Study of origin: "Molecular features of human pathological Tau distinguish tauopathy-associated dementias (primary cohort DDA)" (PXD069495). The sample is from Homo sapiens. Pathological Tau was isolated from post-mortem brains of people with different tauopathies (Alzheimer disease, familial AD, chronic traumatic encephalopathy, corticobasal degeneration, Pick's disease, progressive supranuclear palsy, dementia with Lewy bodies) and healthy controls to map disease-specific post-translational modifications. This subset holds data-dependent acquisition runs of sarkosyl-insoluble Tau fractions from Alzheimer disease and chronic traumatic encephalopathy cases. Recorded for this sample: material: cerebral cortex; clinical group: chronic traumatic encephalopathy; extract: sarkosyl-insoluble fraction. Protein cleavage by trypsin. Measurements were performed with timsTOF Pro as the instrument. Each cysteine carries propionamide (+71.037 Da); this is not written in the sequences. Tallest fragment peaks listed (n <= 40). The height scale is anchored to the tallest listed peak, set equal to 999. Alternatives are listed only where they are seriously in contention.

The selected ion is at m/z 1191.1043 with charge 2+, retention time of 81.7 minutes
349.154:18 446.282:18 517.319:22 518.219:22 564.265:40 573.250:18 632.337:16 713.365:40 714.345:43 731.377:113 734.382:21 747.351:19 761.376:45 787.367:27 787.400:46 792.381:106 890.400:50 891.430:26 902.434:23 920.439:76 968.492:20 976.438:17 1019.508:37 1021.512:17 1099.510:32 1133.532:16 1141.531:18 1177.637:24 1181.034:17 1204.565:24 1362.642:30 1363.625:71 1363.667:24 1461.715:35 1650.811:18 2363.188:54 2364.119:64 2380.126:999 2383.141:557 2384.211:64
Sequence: TVM(ox)VANVGPASYNVEETLTTLR [uncertain]
What each peak is: 713.37 (y12++); 714.35 (b7-NH3); 731.38 (b7); 1650.81 (y15)
Probable second peptide in the scan: LAYTDDLGAVGGACLEDEASALR/2 at m/z 1191.06, with 564.27 (b5); 761.38 (y7); 792.38 (b7); 920.44 (b9); 1019.51 (b10)